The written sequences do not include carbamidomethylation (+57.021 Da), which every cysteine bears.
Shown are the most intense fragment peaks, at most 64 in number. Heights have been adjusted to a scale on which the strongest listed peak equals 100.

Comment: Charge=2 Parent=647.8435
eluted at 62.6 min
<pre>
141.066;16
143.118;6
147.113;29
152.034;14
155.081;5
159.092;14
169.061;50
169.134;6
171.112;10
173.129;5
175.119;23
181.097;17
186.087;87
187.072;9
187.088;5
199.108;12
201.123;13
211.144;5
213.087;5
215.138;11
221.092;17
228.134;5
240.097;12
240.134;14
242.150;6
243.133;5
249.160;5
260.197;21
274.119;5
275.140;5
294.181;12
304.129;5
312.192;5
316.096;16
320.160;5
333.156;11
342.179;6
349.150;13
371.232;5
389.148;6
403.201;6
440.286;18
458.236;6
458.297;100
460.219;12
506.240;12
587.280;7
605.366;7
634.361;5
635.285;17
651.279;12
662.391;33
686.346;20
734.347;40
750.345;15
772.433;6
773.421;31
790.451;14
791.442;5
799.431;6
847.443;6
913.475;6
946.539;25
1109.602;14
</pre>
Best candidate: GQYGVQGFPTIK [secure, 99%]
Modified residues: none
Calculated monoisotopic mass: 1293.6717 Da
Mass error: +0.5 ppm
Intensity explained: 61%
Bond coverage: 8 of 11
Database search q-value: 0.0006
Protein match: Protein disulfide-isomerase A6 (PDIA6, A0A9L0RAL3)
Taxon: Equus caballus
Neutral mass: 1293.672 Da
Explained peaks: y1 = 147.113, b2-NH3 = 169.061, int(PT-CO) = 171.112, int(PT-H2O) = 181.097, b2 = 186.087, int(PT) = 199.108, int(TI) = 215.138, int(YG) = 221.092, int(VQ) = 228.134, y2 = 260.197, int(PTI-H2O) = 294.181, int(PTI) = 312.192, int(YGV) = 320.160, int(QGF) = 333.156, int(GVQG) = 342.179, b3 = 349.150, b4-NH3 = 389.148, int(GFPT) = 403.201, y4-H2O = 440.286, y4 = 458.297, y5 = 605.366, y6 = 662.391, y7-H2O = 772.433, y7-NH3 = 773.421, y7 = 790.451, y9 = 946.539, y10 = 1109.602

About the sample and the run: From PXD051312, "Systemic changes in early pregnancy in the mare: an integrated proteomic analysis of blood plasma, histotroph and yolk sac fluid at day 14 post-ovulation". The biological material was derived from Equus caballus. The proteins underwent trypsin digestion. The peptide ions were fragmented by HCD.